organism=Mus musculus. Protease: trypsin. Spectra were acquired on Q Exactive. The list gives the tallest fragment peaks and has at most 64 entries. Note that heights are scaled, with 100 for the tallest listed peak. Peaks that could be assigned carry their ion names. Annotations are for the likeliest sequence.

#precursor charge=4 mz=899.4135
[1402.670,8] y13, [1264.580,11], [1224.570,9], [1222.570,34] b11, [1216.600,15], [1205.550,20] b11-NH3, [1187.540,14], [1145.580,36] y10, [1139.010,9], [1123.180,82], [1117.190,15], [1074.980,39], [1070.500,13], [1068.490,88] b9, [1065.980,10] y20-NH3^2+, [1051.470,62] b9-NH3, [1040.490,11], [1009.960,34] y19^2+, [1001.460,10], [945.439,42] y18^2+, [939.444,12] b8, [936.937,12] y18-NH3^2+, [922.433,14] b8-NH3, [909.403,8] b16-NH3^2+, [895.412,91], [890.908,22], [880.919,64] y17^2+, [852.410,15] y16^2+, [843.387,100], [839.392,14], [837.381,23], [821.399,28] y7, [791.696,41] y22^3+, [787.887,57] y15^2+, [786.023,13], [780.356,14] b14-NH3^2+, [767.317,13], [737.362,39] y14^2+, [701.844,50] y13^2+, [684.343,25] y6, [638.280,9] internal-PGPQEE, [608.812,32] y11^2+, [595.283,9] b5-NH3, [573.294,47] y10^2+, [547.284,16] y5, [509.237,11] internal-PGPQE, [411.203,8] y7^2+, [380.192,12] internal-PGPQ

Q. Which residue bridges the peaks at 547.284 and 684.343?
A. Subtraction gives 137.059, which matches the residue mass of histidine (H) (137.059).

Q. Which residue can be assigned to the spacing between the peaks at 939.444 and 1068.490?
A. Observed difference: 129.046. Matching residue: glutamate (E). Residue mass: 129.043.

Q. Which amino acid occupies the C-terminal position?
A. That is arginine (R).

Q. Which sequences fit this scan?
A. QTPERPTEEPGPQEEEGETAGEAPQVHHAATER
Estimated confidence: 99%
Runners-up: none